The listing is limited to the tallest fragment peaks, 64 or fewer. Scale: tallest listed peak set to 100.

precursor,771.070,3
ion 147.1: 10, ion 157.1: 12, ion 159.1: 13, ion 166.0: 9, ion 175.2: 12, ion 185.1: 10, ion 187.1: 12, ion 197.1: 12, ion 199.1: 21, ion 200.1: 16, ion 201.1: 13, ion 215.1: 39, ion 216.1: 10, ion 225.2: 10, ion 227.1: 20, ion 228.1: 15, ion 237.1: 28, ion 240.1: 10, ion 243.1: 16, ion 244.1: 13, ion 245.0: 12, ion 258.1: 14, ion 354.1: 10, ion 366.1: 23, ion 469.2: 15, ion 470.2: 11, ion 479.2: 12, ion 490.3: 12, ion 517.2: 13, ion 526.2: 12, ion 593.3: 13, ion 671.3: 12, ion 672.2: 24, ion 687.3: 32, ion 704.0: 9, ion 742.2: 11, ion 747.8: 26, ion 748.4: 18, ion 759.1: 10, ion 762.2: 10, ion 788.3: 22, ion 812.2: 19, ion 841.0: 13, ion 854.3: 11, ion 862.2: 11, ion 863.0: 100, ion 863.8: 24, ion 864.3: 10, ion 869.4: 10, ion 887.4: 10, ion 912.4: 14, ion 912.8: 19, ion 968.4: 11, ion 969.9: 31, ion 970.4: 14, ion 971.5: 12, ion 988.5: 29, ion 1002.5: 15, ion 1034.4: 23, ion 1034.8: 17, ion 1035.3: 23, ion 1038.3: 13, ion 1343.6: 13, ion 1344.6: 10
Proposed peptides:
- VHEIFQVDPETEQEITRLK, 0.98
Modified residues: none | Explained intensity: 19% | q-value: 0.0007 | Protein: Envoplakin (EVPL, Q92817) | Protein positions: 1196-1214 | Organism: Homo sapiens | Precursor neutral mass: 2310.188 Da
Explained peaks:
mz,ion
147.1,y1
237.1,b2
240.1,b4(2+)
243.1,y2-17
366.1,b3
479.2,b4
517.2,y4
672.2,y11(2+)
704.0,b12-18(2+)
887.4,y7
968.4,b8
1038.3,y17(2+)
1343.6,y11
1344.6,y11 13C

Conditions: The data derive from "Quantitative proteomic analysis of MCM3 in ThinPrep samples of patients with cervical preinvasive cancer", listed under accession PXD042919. Organism(s): Homo sapiens. Sample conditions: material: cervical cytology cells (ThinPrep liquid-based sample); method: Orbitrap Fusion Lumos, DDA. Enzyme: trypsin. Low-resolution MS/MS; allow 0.5 m/z on fragment masses.